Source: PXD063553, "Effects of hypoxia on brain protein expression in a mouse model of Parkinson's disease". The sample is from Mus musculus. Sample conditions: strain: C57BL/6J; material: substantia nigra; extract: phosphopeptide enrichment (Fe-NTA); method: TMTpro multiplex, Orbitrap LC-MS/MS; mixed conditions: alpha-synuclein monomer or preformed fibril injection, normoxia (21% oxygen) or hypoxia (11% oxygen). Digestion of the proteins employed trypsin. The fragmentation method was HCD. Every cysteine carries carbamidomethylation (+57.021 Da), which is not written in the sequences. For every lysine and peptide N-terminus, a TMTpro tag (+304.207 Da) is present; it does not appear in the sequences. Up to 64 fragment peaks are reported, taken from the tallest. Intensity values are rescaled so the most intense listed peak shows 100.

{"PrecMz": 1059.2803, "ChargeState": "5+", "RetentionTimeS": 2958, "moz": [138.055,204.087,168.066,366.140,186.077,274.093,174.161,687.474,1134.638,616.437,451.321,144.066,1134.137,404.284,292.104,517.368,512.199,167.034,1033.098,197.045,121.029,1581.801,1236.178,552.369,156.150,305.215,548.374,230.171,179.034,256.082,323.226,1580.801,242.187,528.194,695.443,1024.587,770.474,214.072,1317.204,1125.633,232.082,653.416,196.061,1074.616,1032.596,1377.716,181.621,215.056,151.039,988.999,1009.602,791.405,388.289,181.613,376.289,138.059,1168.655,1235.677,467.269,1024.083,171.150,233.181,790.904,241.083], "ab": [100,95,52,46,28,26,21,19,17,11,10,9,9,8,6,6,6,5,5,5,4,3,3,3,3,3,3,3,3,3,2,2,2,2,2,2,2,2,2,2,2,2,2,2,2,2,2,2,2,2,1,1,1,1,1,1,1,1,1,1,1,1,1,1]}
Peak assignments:
| m/z | ion |
|---|---|
| 451.321 | y1 |
| 552.369 | y2 |
| 653.416 | y3 |
| 1377.716 | y10 |
| 404.284 | b1 |
| 517.368 | b2 |
| 616.437 | b3 |
| 687.474 | b4 |
| 376.289 | a1 |
| 138.055 | HexNAc fragment |
| 144.066 | HexNAc fragment |
| 168.066 | HexNAc-2H2O |
| 186.077 | HexNAc-H2O |
| 204.087 | HexNAc |
| 274.093 | NeuAc-H2O |
| 292.104 | NeuAc |
| 366.140 | HexHexNAc |
| 512.199 | HexHexNAcFuc |
| 528.194 | Hex2HexNAc |
| 1032.596 | Y0 2+ |
| 1134.137 | Y1 2+ |
| 1235.677 | Y2 2+ |
| 305.215 | whole tag |
| 1134.638 | Y1 2+ 13C |
| 1236.178 | Y2 2+ 13C |
Rank 1: VLVAPPSEEANTTK carrying about 3227 Da of N-glycan of unsettled composition, taking the precursor as the M+1 isotope peak, 0.90
Measured neutral mass: 5291.365 Da